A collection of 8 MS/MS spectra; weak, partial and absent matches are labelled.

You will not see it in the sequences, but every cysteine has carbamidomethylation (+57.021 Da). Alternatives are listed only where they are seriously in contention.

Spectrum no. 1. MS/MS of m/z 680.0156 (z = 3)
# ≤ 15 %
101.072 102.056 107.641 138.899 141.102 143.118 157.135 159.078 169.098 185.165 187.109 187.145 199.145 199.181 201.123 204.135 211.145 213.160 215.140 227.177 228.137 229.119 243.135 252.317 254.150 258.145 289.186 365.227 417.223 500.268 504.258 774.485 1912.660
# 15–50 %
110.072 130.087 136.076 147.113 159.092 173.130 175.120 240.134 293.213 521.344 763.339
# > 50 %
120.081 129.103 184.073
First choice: no confident match

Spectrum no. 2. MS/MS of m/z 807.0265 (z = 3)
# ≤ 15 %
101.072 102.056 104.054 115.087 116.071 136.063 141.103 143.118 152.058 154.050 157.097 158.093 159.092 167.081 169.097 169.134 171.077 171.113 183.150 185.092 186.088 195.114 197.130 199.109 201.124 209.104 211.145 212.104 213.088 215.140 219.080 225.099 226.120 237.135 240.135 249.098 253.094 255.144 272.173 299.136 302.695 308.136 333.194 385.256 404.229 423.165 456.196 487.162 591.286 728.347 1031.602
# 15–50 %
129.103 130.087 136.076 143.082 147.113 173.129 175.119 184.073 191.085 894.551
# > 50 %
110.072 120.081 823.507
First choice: no reliable match

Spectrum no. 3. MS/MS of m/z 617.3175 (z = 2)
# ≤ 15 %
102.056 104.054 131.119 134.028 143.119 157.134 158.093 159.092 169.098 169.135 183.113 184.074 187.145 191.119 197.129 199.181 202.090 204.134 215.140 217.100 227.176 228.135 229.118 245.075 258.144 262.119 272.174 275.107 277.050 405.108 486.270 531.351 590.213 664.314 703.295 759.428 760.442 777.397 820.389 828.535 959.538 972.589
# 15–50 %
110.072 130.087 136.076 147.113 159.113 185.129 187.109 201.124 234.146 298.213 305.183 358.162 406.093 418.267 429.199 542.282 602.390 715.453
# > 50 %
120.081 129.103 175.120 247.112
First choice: DLEVIMGEATR
How sure: 0.50
Annotated peaks:
y1: 175.120
y6: 664.314
y7: 777.397
b2: 229.118
b3: 358.162
y1-17: 158.093
a2: 201.124
imm. E: 102.056
imm. M: 104.054

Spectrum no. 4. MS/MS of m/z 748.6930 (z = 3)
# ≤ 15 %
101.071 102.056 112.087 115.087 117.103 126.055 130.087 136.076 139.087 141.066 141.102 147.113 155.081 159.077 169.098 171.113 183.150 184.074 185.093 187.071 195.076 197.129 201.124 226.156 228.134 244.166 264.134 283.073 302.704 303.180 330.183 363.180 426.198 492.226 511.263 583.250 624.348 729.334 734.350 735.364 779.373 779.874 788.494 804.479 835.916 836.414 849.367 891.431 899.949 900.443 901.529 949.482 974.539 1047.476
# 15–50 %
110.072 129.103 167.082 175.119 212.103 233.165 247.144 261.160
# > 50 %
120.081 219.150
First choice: none found

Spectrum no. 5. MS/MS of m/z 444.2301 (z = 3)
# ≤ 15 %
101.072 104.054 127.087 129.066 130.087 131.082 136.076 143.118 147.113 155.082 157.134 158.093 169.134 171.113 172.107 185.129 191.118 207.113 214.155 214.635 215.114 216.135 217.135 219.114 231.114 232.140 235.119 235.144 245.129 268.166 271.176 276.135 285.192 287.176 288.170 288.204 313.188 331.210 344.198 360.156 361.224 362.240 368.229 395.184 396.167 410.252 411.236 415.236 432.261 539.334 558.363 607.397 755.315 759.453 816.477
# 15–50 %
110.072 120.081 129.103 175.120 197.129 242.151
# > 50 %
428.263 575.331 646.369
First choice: no reliable match

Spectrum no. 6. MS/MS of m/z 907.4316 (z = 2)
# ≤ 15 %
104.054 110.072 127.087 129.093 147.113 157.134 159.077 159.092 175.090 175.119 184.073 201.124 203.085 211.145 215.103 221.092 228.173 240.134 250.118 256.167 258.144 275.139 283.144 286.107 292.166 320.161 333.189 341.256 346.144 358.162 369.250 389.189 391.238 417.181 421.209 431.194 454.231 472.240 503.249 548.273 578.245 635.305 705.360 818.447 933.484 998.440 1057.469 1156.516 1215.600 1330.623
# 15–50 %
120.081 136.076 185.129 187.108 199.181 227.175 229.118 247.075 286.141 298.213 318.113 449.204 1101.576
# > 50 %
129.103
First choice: no reliable match

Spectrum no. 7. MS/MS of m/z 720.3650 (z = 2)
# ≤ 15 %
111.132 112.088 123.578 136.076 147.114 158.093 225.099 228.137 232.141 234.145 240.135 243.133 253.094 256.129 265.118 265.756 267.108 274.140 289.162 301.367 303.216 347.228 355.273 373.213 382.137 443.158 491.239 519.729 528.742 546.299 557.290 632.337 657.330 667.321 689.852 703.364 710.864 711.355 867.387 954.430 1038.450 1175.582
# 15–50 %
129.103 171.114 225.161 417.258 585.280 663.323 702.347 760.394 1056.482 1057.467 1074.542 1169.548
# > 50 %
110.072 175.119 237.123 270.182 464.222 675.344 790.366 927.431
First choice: IGVLEHDEEKGGR picked at isotope +1
How sure: 0.90
Theoretical neutral mass: 1437.7212 Da
Intensity explained: 62%
Annotated peaks:
y1: 175.119
y2: 232.141
y3: 289.162
y4: 417.258
y5: 546.299
y6: 675.344
y7: 790.366
y8: 927.431
y8^2: 464.222
y9: 1056.482
y9^2: 528.742
y10: 1169.548
y10^2: 585.280
y12^2: 663.323
b2: 171.114
b3: 270.182
y1-17: 158.093
y6-18: 657.330
y9-18: 1038.450
y9-18^2: 519.729
parent-18^2: 710.864
parent-17^2: 711.355
int. HD-28: 225.099
int. LE: 243.133
int. HD: 253.094
int. EH: 267.108
int. EHD: 382.137
imm. H: 110.072
imm. R-17: 112.088

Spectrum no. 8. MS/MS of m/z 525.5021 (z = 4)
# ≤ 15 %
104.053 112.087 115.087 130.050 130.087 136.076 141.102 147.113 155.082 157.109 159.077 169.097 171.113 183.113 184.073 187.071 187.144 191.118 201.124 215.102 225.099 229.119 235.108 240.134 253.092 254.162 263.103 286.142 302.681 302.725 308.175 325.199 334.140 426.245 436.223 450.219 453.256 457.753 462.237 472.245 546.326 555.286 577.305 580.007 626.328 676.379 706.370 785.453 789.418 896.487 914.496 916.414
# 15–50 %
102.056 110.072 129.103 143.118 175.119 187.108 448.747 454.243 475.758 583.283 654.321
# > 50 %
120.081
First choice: unknown

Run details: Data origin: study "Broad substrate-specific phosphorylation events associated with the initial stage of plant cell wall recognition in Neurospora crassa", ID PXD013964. Sample origin: Neurospora crassa. Proteins were cut into peptides with trypsin. The instrument was Q Exactive.